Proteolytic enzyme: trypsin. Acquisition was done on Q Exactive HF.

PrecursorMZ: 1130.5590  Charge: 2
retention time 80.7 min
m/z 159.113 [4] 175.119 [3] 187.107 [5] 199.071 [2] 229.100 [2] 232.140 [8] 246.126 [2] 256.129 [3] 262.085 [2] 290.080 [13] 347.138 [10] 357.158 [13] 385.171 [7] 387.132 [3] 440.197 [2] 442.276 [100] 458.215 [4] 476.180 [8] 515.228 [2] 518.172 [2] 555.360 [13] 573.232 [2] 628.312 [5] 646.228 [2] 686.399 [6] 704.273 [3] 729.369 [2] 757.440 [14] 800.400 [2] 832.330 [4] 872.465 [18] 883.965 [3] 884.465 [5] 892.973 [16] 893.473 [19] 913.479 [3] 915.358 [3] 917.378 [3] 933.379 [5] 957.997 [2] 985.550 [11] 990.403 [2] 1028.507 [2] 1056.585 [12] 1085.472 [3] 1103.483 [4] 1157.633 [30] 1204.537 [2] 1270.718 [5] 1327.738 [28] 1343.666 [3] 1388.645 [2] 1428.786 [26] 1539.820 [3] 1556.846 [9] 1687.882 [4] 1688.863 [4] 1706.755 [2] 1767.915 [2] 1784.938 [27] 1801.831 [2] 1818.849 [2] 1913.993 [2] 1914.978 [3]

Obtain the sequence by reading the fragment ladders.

Since the precursor at m/z 1130.5590 has charge 2+, its neutral mass is 2259.103 Da.

The y series is read from the C-terminus and starts from water plus a proton (19.018):
y1 175.119: +156.101 = R
y2 232.140: +57.021 = G
y4 442.276: +210.136 = a mass that would fit L/I + P
y5 555.360: +113.084 = L/I
y6 686.399: +131.039 = M
y7 757.440: +71.041 = A
y8 872.465: +115.025 = D
y9 985.550: +113.085 = L/I
y10 1056.585: +71.035 = A
y11 1157.633: +101.048 = T
y12 1270.718: +113.085 = L/I
y13 1327.738: +57.020 = G
y14 1428.786: +101.048 = T
y15 1556.846: +128.060 = Q
y16 1687.882: +131.036 = M
y17 1784.938: +97.056 = P
y18 1913.993: +129.055 = E
From the final y ion to the full peptide (MH+): 346.12 = a mass that would fit C(+57.02) + W

b-ion series, N-terminus onward, starting at 1.007 (a proton):
b2 187.107: +186.100 = a mass that would fit S + V
b3 347.138: +160.031 = C(+57.02)
b4 476.180: +129.042 = E
b5 573.232: +97.052 = P
b6 704.273: +131.041 = M
b7 832.330: +128.057 = Q
b8 933.379: +101.049 = T
b9 990.403: +57.024 = G
b10 1103.483: +113.080 = L/I
b11 1204.537: +101.054 = T
b13 1388.645: +184.108 = a mass that would fit A + L/I
b(n) 1818.849: +430.204 = a gap (residues unknown)

So far the sequence reads [186.100]C[Carbamidomethyl]EPMQTGLTALDAML[210.136]GR, with masses in place of the unread parts. L is written for L/I.

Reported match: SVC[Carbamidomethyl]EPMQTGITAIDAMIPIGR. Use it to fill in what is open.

The gap of 186.100 is SV, calculated 186.100.
The gap of 210.136 is PI, calculated 210.137.
The peptide's calculated mass is 2259.106 Da.

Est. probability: 99%
Fragment matches: 442.276: y4, 1157.633: y11, 1327.738: y13, 1784.938: y17, 1428.786: y14, 893.473: y17^2+ M+1, 872.465: y8, 892.973: y17^2+, 757.440: y7, 290.080: int(C[Carbamidomethyl]E), 555.360: y5, 357.158: int(PMQ), 1056.585: y10, 985.550: y9, 347.138: b3, 1556.846: y15, 232.140: y2, 476.180: b4, 686.399: y6, 628.312: int(PMQTGI), 187.107: b2, 933.379: b8, 1270.718: y12, 884.465: y17-NH3^2+, 832.330: b7, 1103.483: b10, 159.113: a2, 1687.882: y16, 387.132: int(C[Carbamidomethyl]EP), 883.965: y17-H2O^2+, 704.273: b6, 1539.820: y15-NH3, 175.119: y1, 1085.472: b10-H2O, 1913.993: y18, 1818.849: b17, 262.085: int(C[Carbamidomethyl]E-CO), 1028.507: y19-H2O^2+, 1388.645: b13, 229.100: int(PM), 1204.537: b11, 1767.915: y17-NH3, 573.232: b5, 515.228: int(PMQTG), 990.403: b9, 518.172: int(C[Carbamidomethyl]EPM)